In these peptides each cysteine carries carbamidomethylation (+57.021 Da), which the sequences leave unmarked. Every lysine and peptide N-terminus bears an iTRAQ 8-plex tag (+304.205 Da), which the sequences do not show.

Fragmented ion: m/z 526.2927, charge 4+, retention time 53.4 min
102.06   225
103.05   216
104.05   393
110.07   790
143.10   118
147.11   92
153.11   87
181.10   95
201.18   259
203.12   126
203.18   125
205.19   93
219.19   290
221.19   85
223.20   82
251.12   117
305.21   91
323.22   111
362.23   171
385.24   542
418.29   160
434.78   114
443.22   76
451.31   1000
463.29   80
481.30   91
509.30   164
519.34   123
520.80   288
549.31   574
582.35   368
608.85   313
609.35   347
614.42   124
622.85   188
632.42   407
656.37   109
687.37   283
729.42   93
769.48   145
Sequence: LTLHVGDGFEFMK [confident]
Chemical formula: C83[13C]14H152N22[15N]2O25S
Monoisotopic mass: 2101.1492 Da
Backbone bonds with an ion: 12 of 12
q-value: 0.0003
Peak labels:
451.31	y1
582.35	y2
729.42	y3
418.29	b1
519.34	b2
632.42	b3
769.48	b4
385.24	b4++
434.78	b5++
463.29	b6++
520.80	b7++
549.31	b8++
622.85	b9++
687.37	b10++
614.42	b3-H2O
102.06	immonium E
104.05	immonium M
110.07	immonium H
305.21	cleaved tag

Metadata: Proteins were proteolysed with trypsin. These spectra were measured on Q Exactive.